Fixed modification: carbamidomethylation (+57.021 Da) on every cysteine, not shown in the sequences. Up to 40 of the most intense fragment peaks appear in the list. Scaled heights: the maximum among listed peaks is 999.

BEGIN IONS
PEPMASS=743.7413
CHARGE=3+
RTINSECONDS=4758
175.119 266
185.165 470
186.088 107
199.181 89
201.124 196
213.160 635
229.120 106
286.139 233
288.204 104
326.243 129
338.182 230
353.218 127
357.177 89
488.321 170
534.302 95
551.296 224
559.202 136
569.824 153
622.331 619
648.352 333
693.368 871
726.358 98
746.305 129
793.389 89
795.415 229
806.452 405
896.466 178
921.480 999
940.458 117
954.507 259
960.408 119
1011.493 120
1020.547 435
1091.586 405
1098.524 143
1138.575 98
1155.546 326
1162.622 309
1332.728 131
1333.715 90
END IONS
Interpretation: VIISAGPAGMGLAAVDIAANVYR
Match probability: 99%
Elemental formula: C99H165N27O29S
Theoretical neutral mass: 2228.1987 Da
Precursor error: +1.5 ppm
Explained intensity: 71%
Cleavages seen: 14 of 22
From protein: Enoyl reductase (ER) domain-containing protein (PSYICH_LOCUS15516, A0A9P0D6D8)
Position in protein: 167-189
Measured neutral mass: 2228.202 Da
Residues whose order the peaks leave open: V1-I2, S4-M10, N20-V21
Marked peaks: y8 = 921.480, y6 = 693.368, b2 = 213.160, y5 = 622.331, a2 = 185.165, y9 = 1020.547, y10 = 1091.586, y7 = 806.452, y11 = 1162.622, y1 = 175.119, b11 = 954.507, internal AVD = 286.139, y2 = 338.182, y4 = 551.296, internal IS = 201.124, y13 = 1332.728, b3 = 326.243, internal AN = 186.088, internal DI = 229.120, internal AAVD = 357.177

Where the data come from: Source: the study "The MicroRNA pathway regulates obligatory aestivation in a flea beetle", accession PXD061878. The sample material stems from Psylliodes chrysocephalus. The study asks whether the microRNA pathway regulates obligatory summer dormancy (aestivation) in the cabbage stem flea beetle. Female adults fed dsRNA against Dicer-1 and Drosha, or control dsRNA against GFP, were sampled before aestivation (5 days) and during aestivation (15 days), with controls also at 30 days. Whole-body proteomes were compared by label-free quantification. Proteins were proteolysed with trypsin. The spectra come from Q Exactive, and fragmentation was by HCD.